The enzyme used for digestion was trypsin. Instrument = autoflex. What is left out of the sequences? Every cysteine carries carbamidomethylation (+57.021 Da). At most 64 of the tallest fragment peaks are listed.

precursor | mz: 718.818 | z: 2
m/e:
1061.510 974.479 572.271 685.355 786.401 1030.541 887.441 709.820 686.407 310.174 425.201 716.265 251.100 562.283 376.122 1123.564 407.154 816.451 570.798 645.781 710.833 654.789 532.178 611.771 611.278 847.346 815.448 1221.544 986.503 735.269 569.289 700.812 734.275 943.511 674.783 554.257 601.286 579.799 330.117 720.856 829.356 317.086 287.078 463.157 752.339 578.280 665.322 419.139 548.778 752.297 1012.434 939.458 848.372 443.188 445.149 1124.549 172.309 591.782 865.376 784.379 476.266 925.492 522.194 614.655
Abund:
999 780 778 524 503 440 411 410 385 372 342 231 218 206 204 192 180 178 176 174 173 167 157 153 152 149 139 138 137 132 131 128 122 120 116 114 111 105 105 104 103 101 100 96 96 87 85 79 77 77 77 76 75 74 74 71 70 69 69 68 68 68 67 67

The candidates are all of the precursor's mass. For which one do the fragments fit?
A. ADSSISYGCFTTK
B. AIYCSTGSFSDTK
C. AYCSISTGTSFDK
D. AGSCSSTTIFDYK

D.

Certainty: high, 99%
Marked peaks:
y9 1061.51
y8 974.48
y4 572.27
y5 685.36
y6 786.40
y7 887.44
precursor-H2O²⁺ 709.82
y2 310.17
y3 425.20
b4 376.12
y11-H2O²⁺ 645.78
y11²⁺ 654.79
b6-H2O 532.18
y10²⁺ 611.28
b9-H2O 847.35
y10 1221.54
b8-H2O 734.28
y12-NH3²⁺ 674.78
y4-H2O 554.26
b5 463.16
b8 752.30
b10 1012.43
b5-H2O 445.15
b9 865.38